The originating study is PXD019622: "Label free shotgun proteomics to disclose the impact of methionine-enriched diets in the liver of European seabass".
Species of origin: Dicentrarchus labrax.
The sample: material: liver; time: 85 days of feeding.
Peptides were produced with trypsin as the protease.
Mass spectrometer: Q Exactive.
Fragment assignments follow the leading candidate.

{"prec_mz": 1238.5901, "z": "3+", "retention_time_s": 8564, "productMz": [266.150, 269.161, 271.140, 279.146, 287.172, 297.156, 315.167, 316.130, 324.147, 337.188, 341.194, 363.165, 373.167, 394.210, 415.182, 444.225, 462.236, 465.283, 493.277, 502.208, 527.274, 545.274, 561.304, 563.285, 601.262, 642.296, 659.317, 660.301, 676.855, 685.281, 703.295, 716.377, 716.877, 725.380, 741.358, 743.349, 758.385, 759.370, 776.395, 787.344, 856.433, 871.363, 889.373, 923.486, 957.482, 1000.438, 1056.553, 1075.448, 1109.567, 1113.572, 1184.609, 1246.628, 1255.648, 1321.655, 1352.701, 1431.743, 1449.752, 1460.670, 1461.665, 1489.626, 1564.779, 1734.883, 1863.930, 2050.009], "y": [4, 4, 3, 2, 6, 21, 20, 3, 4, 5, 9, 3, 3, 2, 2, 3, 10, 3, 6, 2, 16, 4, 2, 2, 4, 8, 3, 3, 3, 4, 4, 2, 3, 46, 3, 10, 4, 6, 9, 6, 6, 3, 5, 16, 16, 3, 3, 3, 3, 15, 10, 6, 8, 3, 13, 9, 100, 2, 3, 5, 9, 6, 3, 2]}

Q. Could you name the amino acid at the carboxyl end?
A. The residue is lysine (K).

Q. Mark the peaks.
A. 266.15 [internal PPA], 271.14 [internal NVG], 287.17 [a3], 297.16 [b3-18], 315.17 [b3], 316.13 [internal WE], 324.15 [internal WH], 337.19 [internal PPAA], 341.19 [y3], 363.17 [internal FTN], 373.17 [internal WW], 394.21 [internal PPAAG], 415.18 [internal EGLD], 444.23 [b4-18], 462.24 [b4], 493.28 [internal PPAAGV], 502.21 [internal WWE], 527.27 [y4], 545.27 [b5-18], 563.29 [b5], 642.30 [y5], 659.32 [b6-18], 660.30 [b6-17], 676.86 [y13(2+)], 716.38 [y14-18(2+)], 716.88 [y14-18(2+) M+1], 725.38 [y14(2+)], 743.35 [y6], 758.39 [b7-18], 759.37 [b7-17], 776.40 [b7], 856.43 [y7], 957.48 [y8], 1056.55 [y9], 1113.57 [y10], 1184.61 [y11], 1255.65 [y12], 1352.70 [y13], 1431.74 [y14-18], 1449.75 [y14], 1460.67 [b15-18], 1461.67 [b15-17], 1564.78 [y15], 1734.88 [y17], 1863.93 [y18], 2050.01 [y19]

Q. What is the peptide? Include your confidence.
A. NTVFTNVGETSDGGVWWEGLDPPAAGVTLTDWHGK
Est. probability: 99%

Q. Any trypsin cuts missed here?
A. Zero.